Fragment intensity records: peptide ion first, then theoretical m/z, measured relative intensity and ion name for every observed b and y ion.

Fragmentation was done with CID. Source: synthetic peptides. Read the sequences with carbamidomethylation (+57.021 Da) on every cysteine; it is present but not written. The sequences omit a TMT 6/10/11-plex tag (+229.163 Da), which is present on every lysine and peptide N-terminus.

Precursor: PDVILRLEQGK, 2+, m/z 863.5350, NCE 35
376.276 13 y1
433.297 8 y2
442.250 37 b2
462.297 1 b6²⁺
536.837 2 y7²⁺
541.318 11 b3
561.356 24 y3
583.361 4 b8²⁺
593.379 3 y8²⁺
642.914 100 y9²⁺
647.390 7 b9²⁺
654.402 10 b4
675.901 5 b10²⁺
690.398 6 y4
700.427 3 y10²⁺
767.486 8 b5
803.482 51 y5
923.588 7 b6
959.584 7 y6
1036.672 4 b7
1072.668 5 y7
1165.714 26 b8
1185.752 11 y8
1284.820 34 y9
1293.773 6 b9
1350.794 5 b10
1399.847 2 y10

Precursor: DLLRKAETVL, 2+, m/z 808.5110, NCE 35
345.197 11 b1
458.281 3 b2
523.332 1 y7²⁺
542.866 6 b5²⁺
571.365 5 b3
578.384 5 b6²⁺
579.874 6 y8²⁺
636.416 100 y9²⁺
642.906 48 b7²⁺
693.429 34 b8²⁺
727.466 5 b4
742.964 59 b9²⁺
889.556 6 y6
1045.657 2 y7
1158.741 2 y8
1271.825 6 y9
1284.804 1 b7

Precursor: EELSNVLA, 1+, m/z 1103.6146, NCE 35
359.213 3 b1
488.255 11 b2
601.339 11 b3
688.371 10 b4
802.414 47 b5
901.483 100 b6
1014.567 75 b7

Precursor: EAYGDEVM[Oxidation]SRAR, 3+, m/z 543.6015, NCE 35
175.119 4 y1
201.632 3 y3²⁺
245.148 4 y4²⁺
246.156 4 y2
318.666 2 y5²⁺
359.213 8 b1
368.200 24 y6²⁺
430.250 7 b2
432.721 55 y7²⁺
489.289 5 y4
490.235 3 y8²⁺
518.746 2 y9²⁺
593.313 9 b3
600.277 1 y10²⁺
636.325 8 y5
650.335 7 b4
692.324 8 b10²⁺
727.843 9 b11²⁺
735.393 2 y6
765.362 100 b5
894.404 37 b6
993.473 4 b7

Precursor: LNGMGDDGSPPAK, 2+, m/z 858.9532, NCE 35
343.254 7 b1
376.276 13 y1
447.313 3 y2
457.297 7 b2
514.319 6 b3
544.366 13 y3
602.297 1 y10²⁺
630.808 3 y11²⁺
641.418 97 y4
645.359 11 b4
702.381 4 b5
728.450 5 y5
785.472 98 y6
817.408 53 b6
900.499 37 y7
932.435 100 b7
989.456 7 b8
1015.526 2 y8
1072.547 12 y9
1076.488 49 b9
1173.541 3 b10
1203.588 3 y10
1260.609 7 y11
1341.631 6 b12
1374.652 10 y12

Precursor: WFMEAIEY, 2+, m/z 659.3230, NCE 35
311.124 24 y2
424.208 5 y3
495.245 14 y4
563.318 3 b2
624.288 5 y5
694.358 5 b3
823.401 14 b4
894.438 45 b5
1007.522 100 b6
1136.565 17 b7

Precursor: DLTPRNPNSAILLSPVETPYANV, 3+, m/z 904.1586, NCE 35
563.282 4 y5
648.349 4 b10²⁺
664.330 3 y6
704.891 15 b11²⁺
761.433 14 b12²⁺
793.373 2 y7
817.975 100 b13²⁺
861.491 40 b14²⁺
892.441 3 y8
959.552 10 b16²⁺
989.494 12 y9
1024.073 14 b17²⁺
1074.597 20 b18²⁺
1076.526 34 y10
1189.610 3 y11
1204.655 2 b20²⁺
1240.173 2 b21²⁺
1302.694 3 y12

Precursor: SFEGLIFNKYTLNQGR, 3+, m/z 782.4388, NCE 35
317.202 15 b1
360.199 6 y3
464.271 12 b2
474.242 12 y4
587.326 18 y5
593.313 45 b3
604.851 18 y8²⁺
650.335 27 b4
661.873 27 y9²⁺
688.374 27 y6
735.407 82 y10²⁺
747.940 64 b9²⁺
763.419 70 b5
791.949 18 y11²⁺
829.471 52 b10²⁺
848.491 12 y12²⁺
851.437 33 y7
876.503 100 b6
879.995 30 b11²⁺
936.537 45 b12²⁺
941.523 33 y14²⁺
993.559 55 b13²⁺
1015.057 55 y15²⁺
1023.571 15 b7
1057.588 24 b14²⁺
1086.099 70 b15²⁺
1137.614 9 b8
1208.695 6 y8
1322.738 9 y9
1469.806 9 y10

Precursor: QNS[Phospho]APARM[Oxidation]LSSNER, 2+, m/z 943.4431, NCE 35
304.162 7 y2
358.229 25 b1
418.204 17 y3
472.272 43 b2
505.237 31 y4
540.267 9 y9²⁺
588.793 2 y10²⁺
591.270 3 b8²⁺
592.269 21 y5
647.812 2 b9²⁺
705.353 18 y6
707.811 9 y12²⁺
710.307 7 b4
734.844 13 b11²⁺
764.832 4 y13²⁺
791.866 5 b12²⁺
807.360 53 b5
852.388 37 y7
856.387 43 b13²⁺
878.397 25 b6
1008.489 7 y8
1034.498 15 b7
1079.526 2 y9
1176.579 100 y10
1181.534 6 b8
1247.616 87 y11
1294.618 8 b9
1381.650 2 b10
1414.615 10 y12
1468.682 6 b11
1528.657 6 y13
1582.725 10 b12
1711.767 40 b13

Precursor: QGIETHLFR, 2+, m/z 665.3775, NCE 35
322.187 29 y2
337.193 1 y5²⁺
358.229 38 b1
415.250 19 b2
435.271 7 y3
448.245 71 b6²⁺
458.256 3 y7²⁺
504.787 49 b7²⁺
528.334 34 b3
572.330 19 y4
578.322 26 b8²⁺
673.378 64 y5
758.425 39 b5
802.421 33 y6
895.484 27 b6
915.505 17 y7
972.526 100 y8
1008.568 39 b7
1155.636 44 b8

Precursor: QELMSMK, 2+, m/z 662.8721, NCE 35
358.229 47 b1
376.276 52 y1
419.740 2 y5²⁺
487.271 100 b2
507.316 29 y2
594.348 72 y3
600.355 73 b3
725.389 78 y4
731.396 49 b4
818.428 34 b5
838.473 94 y5
949.468 30 b6
967.515 90 y6

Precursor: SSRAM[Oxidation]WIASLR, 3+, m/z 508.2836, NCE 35
175.119 33 y1
446.272 67 y4
559.356 67 y5
574.808 33 b8²⁺
618.324 100 b9²⁺
674.866 67 b10²⁺
745.436 33 y6

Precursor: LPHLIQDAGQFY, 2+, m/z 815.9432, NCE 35
329.150 6 y2
343.254 12 b1
440.307 2 b2
457.208 2 y3
466.300 9 b6²⁺
514.230 3 y4
523.813 16 b7²⁺
559.332 19 b8²⁺
577.366 14 b3
585.267 7 y5
587.843 12 b9²⁺
596.293 13 y10²⁺
651.872 100 b10²⁺
690.450 23 b4
700.294 17 y6
725.406 59 b11²⁺
803.534 32 b5
828.352 11 y7
931.593 48 b6
941.436 8 y8
1046.620 33 b7
1054.520 3 y9
1117.657 18 b8
1174.678 6 b9
1288.632 11 y11
1302.737 3 b10